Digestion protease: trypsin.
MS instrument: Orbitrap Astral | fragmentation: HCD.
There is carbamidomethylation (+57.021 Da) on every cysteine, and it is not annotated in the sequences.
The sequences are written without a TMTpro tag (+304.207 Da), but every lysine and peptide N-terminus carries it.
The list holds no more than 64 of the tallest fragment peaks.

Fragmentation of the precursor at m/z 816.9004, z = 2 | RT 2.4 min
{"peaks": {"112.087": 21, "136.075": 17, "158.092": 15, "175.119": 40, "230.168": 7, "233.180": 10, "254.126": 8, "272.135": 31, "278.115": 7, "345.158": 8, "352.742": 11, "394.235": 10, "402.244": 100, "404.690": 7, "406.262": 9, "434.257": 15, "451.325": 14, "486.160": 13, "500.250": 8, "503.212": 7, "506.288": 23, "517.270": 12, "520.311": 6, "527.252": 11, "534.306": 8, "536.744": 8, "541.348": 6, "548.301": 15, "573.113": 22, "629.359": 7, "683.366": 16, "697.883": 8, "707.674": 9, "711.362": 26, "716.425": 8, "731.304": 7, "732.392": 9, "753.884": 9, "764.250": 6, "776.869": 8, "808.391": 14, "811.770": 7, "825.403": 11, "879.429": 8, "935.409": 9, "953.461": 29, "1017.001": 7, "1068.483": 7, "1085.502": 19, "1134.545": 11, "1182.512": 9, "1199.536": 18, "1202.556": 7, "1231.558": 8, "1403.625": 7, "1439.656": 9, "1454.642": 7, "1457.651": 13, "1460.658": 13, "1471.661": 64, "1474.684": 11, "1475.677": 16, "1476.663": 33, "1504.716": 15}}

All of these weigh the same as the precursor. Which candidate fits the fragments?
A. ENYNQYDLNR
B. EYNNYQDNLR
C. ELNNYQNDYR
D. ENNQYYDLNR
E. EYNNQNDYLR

A; ENYNQYDLNR.

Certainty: confident
What each peak is: y1 (175.12) | y3 (402.24) | y4 (517.27) | y6 (808.39) | y8 (1085.50) | y9 (1199.54) | b1 (434.26) | b2 (548.30) | b3 (711.36) | b4 (825.40) | b5 (953.46) | b7 (1231.56) | y1-NH3 (158.09) | y2-NH3 (272.14) | y4-NH3 (500.25) | y8-NH3 (1068.48) | y9-NH3 (1182.51) | a1 (406.26) | a2 (520.31) | a3 (683.37) | int. NY (278.12) | imm(R-NH3) (112.09) | imm(Y) (136.08)